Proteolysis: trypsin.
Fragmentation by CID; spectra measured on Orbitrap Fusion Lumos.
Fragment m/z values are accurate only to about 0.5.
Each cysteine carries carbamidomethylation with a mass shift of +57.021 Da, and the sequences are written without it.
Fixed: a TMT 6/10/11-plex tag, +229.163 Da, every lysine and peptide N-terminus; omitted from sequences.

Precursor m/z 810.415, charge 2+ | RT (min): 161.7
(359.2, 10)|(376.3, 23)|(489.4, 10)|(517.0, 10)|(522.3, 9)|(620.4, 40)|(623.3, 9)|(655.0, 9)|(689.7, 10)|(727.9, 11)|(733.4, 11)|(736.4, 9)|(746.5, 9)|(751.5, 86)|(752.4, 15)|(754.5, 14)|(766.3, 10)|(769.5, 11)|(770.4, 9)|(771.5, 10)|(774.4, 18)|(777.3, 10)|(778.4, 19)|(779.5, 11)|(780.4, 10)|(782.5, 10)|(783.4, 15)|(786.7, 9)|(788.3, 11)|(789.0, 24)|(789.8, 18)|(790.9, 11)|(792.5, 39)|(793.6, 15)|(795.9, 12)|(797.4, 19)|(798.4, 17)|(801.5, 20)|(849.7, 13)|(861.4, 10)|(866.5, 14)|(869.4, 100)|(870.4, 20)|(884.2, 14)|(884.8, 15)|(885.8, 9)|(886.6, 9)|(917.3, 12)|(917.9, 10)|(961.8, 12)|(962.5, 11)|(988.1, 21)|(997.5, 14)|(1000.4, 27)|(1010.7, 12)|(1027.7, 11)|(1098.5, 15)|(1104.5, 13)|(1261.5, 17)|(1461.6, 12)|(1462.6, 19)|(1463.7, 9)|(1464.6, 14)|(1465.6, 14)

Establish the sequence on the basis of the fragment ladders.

A neutral mass of 1618.815 Da follows from the precursor at m/z 810.415 with charge 2+.

y ions: C-terminus first, starting mass water plus a proton (19.018):
y1 376.3: +357.3 = K(+229.16)
y3 620.4: +244.1 = maybe D + E, or F + P, or L/I + M, or M(+15.99) + P; order not shown
y4 751.5: +131.1 = M
y5 866.5: +115.0 = D
y6 997.5: +131.0 = M
y7 1098.5: +101.0 = T
How far from the last y ion to MH+? 521.3 = maybe E + Y, after taking off the terminal +229.16; order not shown

b ions in order from the N-terminus, measured from a proton (1.007):
b1 359.2: +358.2 = E with the terminal +229.16
b2 522.3: +163.1 = Y
b3 623.3: +101.0 = T
b4 754.5: +131.2 = M
b5 869.4: +114.9 = D
b6 1000.4: +131.0 = M
MH+ minus water minus the last b ion: 601.4 = an unresolved gap

These singly charged ions give only part of the sequence: EYTMDM[gap 244.1]K.

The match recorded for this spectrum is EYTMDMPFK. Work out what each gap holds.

Gap 244.1 -> PF (244.121)
Whole peptide: calculated 1618.814 Da, measured 1618.815.

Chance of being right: 0.99
Assigned peaks: y1+ (376.3), y3+ (620.4), y4+ (751.5), y5+ (866.5), y6+ (997.5), y7+ (1098.5), b1+ (359.2), b2+ (522.3), b3+ (623.3), b4+ (754.5), b5+ (869.4), b6+ (1000.4), b4-H2O+ (736.4), precursor-H2O++ (801.5), y4+ iso1 (752.4), b5+ iso1 (870.4)